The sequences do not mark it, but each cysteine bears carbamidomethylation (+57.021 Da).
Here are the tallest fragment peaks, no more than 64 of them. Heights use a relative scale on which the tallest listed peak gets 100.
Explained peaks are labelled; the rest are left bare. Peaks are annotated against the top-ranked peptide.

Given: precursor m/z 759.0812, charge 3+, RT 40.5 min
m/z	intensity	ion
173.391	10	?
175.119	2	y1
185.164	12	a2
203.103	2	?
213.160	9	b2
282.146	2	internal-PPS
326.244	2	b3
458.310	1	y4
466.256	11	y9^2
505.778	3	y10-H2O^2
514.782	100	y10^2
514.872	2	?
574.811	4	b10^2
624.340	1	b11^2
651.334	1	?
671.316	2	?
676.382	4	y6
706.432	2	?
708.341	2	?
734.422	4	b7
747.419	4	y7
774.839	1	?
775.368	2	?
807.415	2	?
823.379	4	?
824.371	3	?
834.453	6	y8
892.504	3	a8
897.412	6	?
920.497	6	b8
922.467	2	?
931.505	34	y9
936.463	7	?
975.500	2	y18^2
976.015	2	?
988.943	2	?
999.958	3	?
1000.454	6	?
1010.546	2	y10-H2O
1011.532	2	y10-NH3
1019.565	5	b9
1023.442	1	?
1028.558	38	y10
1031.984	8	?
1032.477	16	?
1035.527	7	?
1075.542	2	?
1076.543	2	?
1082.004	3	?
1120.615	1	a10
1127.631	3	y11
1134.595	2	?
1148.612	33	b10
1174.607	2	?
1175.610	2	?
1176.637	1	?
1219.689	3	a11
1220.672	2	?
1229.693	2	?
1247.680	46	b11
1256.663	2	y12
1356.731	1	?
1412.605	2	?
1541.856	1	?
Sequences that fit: {"IVLVDGHWVEVPPSASMLAVR": "near certain"}
Modifications: none | Elemental formula: C104H167N27O28S | Theoretical neutral mass: 2274.2195 Da | Precursor error: +1.0 ppm | Bonds covered: 13 of 20 | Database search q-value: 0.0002 | Protein: D-3-phosphoglycerate dehydrogenase (serA, A0A0D8FW32) | Neutral mass: 2274.222 Da | Order taken from the database: I1-V2, V4-H7, S16-M17, L18-V20

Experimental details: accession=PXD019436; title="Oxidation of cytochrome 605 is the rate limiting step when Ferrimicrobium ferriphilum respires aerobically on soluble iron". Origin (species): Ferrimicrobium acidiphilum DSM 19497. Recorded for this sample: run type: fraction series; strain: DSM 19497; material: cells; fraction: basic reverse phase fraction 03. Proteolysis: trypsin. Instrument: Orbitrap Fusion, HCD.